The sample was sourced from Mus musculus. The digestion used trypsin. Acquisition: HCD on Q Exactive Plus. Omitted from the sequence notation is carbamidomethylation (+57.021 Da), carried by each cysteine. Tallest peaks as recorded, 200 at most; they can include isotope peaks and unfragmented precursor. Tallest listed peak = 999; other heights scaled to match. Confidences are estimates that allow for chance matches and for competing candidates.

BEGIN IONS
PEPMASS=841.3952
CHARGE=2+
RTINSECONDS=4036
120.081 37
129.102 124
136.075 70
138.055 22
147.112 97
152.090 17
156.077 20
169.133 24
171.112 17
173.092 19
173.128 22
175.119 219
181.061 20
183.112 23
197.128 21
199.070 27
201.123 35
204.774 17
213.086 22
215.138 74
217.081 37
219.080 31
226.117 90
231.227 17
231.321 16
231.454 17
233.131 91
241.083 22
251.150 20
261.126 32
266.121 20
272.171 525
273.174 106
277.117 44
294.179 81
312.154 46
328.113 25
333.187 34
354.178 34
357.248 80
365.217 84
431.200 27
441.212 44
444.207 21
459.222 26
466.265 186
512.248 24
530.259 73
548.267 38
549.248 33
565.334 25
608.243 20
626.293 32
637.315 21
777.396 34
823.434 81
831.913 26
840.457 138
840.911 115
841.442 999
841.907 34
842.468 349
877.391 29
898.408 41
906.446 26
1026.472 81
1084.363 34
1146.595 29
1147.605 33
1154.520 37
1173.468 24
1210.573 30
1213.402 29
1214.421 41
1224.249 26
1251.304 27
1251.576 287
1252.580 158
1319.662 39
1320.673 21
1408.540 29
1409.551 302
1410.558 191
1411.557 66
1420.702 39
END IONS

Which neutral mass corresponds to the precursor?
1680.776 Da, i.e. (m/z − 1.00728) × 2.

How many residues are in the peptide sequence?
14 residues long.

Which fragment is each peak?
y1 +R 175.119
y4 +NME 549.248
y7 +SYV 898.408
y8 +Q 1026.472
y9 +Q 1154.520
y10 +P 1251.576
y10^2+ 626.293
b2 +DT 217.081
b2-H2O 199.070
b3-H2O 312.154
int PQQ 354.178
int PQQS 441.212
imm(Y) 136.075
y10 isotope 1252.580

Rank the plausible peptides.
DTITPQQSYVNMER
Confidence: 99%

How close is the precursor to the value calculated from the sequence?
From the calculated m/z, 841.3961, an error of -1.1 ppm follows.

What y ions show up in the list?
y1, y4, y7, y8, y9 and y10.

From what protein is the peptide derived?
Protein PALS2 (Pals2, Q9JLB0), residues 210 to 223.

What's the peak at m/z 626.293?
m/z 626.293 is labelled y10^2+, which refers to the last 10 residues (PQQSYVNMER), charge 2+.